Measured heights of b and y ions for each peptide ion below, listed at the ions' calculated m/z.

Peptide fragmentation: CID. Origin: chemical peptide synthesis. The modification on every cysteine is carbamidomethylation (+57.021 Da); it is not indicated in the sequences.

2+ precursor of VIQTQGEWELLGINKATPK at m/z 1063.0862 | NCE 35
341.2183 2 b3
345.2133 4 y3
416.2504 3 y4
442.2660 2 b4
471.2926 1 y9++
544.3453 5 y5
570.3246 3 b5
592.3559 1 y11++
627.3461 2 b6
658.3882 17 y6
685.3956 1 y12++
749.9169 1 y13++
756.3887 4 b7
771.4723 8 y7
778.4276 2 y14++
828.4938 55 y8
842.4568 5 y15++
855.4647 1 b15++
892.9807 22 y16++
941.5071 29 b17++
941.5778 29 y9
942.4680 15 b8
957.0100 28 y17++
990.0334 4 b18++
1013.5520 3 y18++
1054.6619 100 y10
1071.5105 4 b9
1183.7045 20 y11
1184.5946 20 b10
1297.6787 12 b11
1354.7002 7 b12
1369.7838 30 y12
1467.7842 7 b13
1498.8264 6 y13
1555.8479 37 y14
1581.8271 2 b14
1683.9065 5 y15
1709.9221 1 b15
1780.9592 12 b16
1784.9541 7 y16
1882.0068 31 b17
1913.0127 1 y17
1979.0597 1 b18

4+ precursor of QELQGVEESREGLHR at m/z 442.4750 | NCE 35
156.5926 1 y2++
175.1190 1 y1
213.1346 1 y3++
256.4806 1 y6+++
258.1085 1 b2
285.4912 1 y7+++
312.1779 1 y2
328.5054 5 y8+++
371.5196 13 y9+++
384.2172 1 y6++
404.5424 4 y10+++
423.5496 32 y11+++
427.7332 7 y7++
466.2358 7 y12+++
482.2834 3 y4
492.2545 15 y8++
499.2511 2 b4
503.9305 7 y13+++
531.5936 1 b14+++
546.9446 1 y14+++
556.2725 7 b5
556.7758 100 y9++
606.3100 2 y10++
611.3260 1 y5
634.8207 8 y11++
643.3046 1 b11++
655.3409 2 b6
671.8153 1 b12++
767.4271 1 y6
784.3835 1 b7
913.4261 1 b8
983.5017 1 y8
1000.4582 1 b9

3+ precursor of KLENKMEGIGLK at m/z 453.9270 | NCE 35
147.1128 3 y1
159.1128 1 y3++
186.1181 1 b3++
242.1863 1 b2
243.1396 2 b4++
244.1656 1 y5++
260.1969 1 y2
307.1870 1 b5++
308.6869 1 y6++
317.2183 4 y3
371.2289 3 b3
372.7073 3 b6++
374.2071 10 y7++
430.3024 2 y4
437.2286 3 b7++
438.2546 3 y8++
465.7393 1 b8++
485.2718 3 b4
487.3239 15 y5
495.2761 17 y9++
522.2813 2 b9++
550.7921 22 b10++
559.7974 12 y10++
607.3341 11 b11++
613.3668 7 b5
616.3394 100 y11++
616.3665 100 y6
744.4073 1 b6
747.4069 7 y7
873.4499 1 b7
875.5019 1 y8
930.4713 1 b8
989.5448 1 y9
1043.5554 1 b9
1100.5769 1 b10
1118.5874 1 y10

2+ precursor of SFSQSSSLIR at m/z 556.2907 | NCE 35
175.1190 12 y1
235.1077 38 b2
288.1792 18 y5++
288.2030 18 y2
322.1397 16 b3
331.6952 5 y6++
395.7245 5 y7++
401.2871 18 y3
439.2405 65 y8++
450.1983 18 b4
488.3191 31 y4
512.7747 13 y9++
537.2303 47 b5
575.3511 52 y5
624.2624 8 b6
662.3832 100 y6
711.2944 5 b7
790.4418 26 y7
824.3785 10 b8
877.4738 94 y8
937.4625 23 b9